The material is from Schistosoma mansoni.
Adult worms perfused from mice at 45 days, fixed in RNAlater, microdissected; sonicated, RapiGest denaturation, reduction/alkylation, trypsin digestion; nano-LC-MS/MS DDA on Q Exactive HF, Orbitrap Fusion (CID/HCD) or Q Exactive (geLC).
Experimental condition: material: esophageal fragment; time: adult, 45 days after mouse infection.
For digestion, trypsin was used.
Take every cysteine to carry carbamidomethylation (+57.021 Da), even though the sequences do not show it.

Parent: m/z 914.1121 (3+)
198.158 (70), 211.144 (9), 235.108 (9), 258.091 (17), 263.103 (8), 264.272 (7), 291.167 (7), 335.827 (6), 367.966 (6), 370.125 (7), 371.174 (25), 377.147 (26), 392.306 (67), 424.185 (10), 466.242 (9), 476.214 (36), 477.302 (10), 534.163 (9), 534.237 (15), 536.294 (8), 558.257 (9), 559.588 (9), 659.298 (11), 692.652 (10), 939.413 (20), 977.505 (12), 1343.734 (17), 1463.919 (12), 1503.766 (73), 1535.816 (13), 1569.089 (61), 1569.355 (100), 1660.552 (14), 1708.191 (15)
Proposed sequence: DFNVVEPCLYPIIIQFDQEEGSK
Estimated confidence: high
Other possibilities: nothing close
Chemical formula: C124H186N28O40S
Calculated monoisotopic mass: 2739.3102 Da
Mass error: +1.6 ppm
Intensity explained: 33%
Cleavages seen: 7 of 22
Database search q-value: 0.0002
Marked peaks: a2 = 235.108 | b2 = 263.103 | y3 = 291.167 | int. PCL = 371.174 | b3 = 377.147 | b4 = 476.214 | y9^2 = 534.237 | b5-NH3 = 558.257 | y6-H2O = 659.298 | y8 = 939.413 | y13 = 1503.766